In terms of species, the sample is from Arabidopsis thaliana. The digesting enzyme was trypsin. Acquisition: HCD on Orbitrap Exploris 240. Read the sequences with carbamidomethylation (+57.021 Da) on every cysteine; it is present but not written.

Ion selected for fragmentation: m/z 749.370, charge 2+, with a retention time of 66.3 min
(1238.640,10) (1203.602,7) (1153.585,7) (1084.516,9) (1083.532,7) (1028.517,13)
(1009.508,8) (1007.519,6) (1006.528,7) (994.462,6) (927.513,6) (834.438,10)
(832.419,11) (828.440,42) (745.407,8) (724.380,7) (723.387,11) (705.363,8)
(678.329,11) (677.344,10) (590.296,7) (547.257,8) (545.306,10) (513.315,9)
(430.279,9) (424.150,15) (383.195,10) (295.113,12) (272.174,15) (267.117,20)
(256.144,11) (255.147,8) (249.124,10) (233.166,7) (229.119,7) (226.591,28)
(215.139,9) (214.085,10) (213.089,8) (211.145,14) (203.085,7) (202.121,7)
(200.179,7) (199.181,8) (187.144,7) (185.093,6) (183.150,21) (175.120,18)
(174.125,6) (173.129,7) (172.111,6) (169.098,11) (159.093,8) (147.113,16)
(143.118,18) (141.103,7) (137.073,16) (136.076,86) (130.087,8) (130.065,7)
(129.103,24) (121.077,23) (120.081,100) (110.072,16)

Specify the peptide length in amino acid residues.
The peptide has 12 residues.

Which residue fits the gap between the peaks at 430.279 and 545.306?
Peak-to-peak difference 115.027; matches asparagine (N) with deamidation, residue mass 115.027.

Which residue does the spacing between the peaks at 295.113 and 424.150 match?
The spacing comes out at 129.037. That corresponds to glutamate (E), residue mass 129.043.

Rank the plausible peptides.
- MYEFVPWN[Deamidated]GVVR, 98%

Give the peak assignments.
120.081 -> imm. F, 136.076 -> imm. Y, 159.093 -> imm. W, 175.120 -> y1, 267.117 -> a2, 295.113 -> b2, 424.150 -> b3, 430.279 -> y4, 545.306 -> y5, 828.440 -> y7, 927.513 -> y8

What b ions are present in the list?
b2 and b3.

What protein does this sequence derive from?
Tocopherol cyclase, chloroplastic (VTE1, Q94FY7), residues 349 to 360 (shared; other genes: 1).

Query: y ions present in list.
y1, y4, y5, y7 and y8.